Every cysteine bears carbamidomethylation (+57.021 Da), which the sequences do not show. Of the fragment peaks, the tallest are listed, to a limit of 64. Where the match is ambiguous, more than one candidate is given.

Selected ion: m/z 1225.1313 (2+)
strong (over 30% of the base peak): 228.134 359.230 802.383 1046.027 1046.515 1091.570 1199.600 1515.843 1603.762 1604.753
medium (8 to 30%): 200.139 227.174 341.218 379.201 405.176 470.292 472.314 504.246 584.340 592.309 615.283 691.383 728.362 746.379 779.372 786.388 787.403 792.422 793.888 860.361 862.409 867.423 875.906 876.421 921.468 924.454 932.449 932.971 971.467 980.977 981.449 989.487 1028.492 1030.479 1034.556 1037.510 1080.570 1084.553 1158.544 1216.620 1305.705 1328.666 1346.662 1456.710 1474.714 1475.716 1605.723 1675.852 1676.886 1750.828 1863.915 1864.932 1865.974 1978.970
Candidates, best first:
  KLDLNSDGQLDFQEFLNLIGGL (confident, 99%)
Error: -2.3 ppm
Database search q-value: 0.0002
Order not shown by the fragments: K1-L4, S6-D7, G8-Q9, I19-L22
Fragment ions: 227.174 [int(LI)] | 228.134 [y3-H2O] | 341.218 [y4-H2O] | 359.230 [y4] | 405.176 [int(FQE)] | 470.292 [b4] | 472.314 [y5] | 504.246 [int(QLDF)] | 584.340 [b5] | 786.388 [b7] | 802.383 [b14²⁺] | 875.906 [b15²⁺] | 932.449 [b16²⁺] | 971.467 [b9] | 980.977 [b17-NH3²⁺] | 989.487 [b17²⁺] | 1037.510 [b18-NH3²⁺] | 1046.027 [b18²⁺] | 1084.553 [b10] | 1199.600 [b11] | 1216.620 [precursor-NH3²⁺] | 1328.666 [b12-H2O] | 1346.662 [b12] | 1456.710 [b13-H2O] | 1474.714 [b13] | 1475.716 [b13 iso1] | 1603.762 [b14] | 1604.753 [b14 iso1] | 1750.828 [b15] | 1863.915 [b16] | 1864.932 [b16 iso1]

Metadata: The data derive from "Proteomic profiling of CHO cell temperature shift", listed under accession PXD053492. The sample comes from Cricetulus griseus. The sample: strain: CHO-K1 (monoclonal antibody producing); material: cells; medium: SFM-II; treatment: temperature shift to 31 °C. The enzyme used for digestion was trypsin. Fragmentation: HCD; instrument: Orbitrap Eclipse.